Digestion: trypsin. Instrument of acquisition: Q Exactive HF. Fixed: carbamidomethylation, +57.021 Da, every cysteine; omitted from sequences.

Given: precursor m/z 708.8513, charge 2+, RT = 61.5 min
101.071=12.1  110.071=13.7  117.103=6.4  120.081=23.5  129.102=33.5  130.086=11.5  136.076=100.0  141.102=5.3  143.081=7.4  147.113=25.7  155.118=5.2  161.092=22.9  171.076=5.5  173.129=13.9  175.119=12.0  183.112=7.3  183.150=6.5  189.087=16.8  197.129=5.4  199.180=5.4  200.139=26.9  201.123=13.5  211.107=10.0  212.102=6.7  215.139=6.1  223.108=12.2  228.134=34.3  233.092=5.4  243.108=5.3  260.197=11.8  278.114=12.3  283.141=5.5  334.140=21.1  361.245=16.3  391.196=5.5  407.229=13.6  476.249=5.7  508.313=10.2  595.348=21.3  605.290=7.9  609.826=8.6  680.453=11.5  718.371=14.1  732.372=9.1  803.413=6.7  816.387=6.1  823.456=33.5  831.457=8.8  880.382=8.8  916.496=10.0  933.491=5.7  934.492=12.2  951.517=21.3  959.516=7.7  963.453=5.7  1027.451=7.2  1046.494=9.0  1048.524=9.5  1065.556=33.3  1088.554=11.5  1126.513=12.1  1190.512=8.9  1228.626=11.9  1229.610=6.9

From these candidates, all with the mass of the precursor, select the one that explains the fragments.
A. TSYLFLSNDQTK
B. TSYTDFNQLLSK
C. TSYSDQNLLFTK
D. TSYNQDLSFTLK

(D)
Matched b and y ions stand at 5 for A, 4 for B, 5 for C and 10 for D.

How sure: very high, 99%
Peak annotations:
- 101.071: Imm-Q
- 120.081: Imm-F
- 129.102: y1-18
- 130.086: y1-17
- 136.076: Imm-Y
- 147.113: y1
- 161.092: a2
- 171.076: b2-18
- 173.129: internal LS-28
- 183.112: internal LS-18
- 189.087: b2
- 197.129: internal TL-18
- 201.123: internal LS
- 215.139: internal TL
- 243.108: internal NQ
- 260.197: y2
- 278.114: internal YN
- 334.140: b3-18
- 361.245: y3
- 508.313: y4
- 595.348: y5
- 823.456: y7
- 934.492: y8-17
- 951.517: y8
- 1048.524: y9-17
- 1065.556: y9
- 1228.626: y10